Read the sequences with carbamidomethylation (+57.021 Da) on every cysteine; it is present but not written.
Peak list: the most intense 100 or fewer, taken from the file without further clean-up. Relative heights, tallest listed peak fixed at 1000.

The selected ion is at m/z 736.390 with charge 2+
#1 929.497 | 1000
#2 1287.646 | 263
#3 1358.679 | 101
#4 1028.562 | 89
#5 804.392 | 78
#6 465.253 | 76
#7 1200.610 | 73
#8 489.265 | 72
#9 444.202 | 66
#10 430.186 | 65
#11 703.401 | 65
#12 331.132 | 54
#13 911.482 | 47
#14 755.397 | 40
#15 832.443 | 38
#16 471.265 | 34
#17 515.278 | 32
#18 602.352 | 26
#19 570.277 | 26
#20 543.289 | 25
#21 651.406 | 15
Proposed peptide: IASGDVPETIEGK[+27.9949]K
Confidence: probable, 90%
Formula: C63H106N16O24
Backbone bonds with an ion: 9 of 13
Protein match: Chaperone protein ClpC1, chloroplastic (CLPC1, Q9FI56)
Location: 319-332
Taxon: Arabidopsis thaliana
Assignments: y8^2 = 465.253; y4 = 489.265; int(PETIE) = 570.277; y5 = 602.352; y6 = 703.401; y7 = 832.443; y8-H2O = 911.482; y8 = 929.497; y9 = 1028.562; y11 = 1200.610; y12 = 1287.646; y13 = 1358.679

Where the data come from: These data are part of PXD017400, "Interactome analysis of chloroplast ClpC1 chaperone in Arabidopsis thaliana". The sample material stems from Arabidopsis thaliana. Experimental condition: material: rosette leaf, StrepTactin affinity eluate. Protease used: trypsin. The instrument was Q Exactive.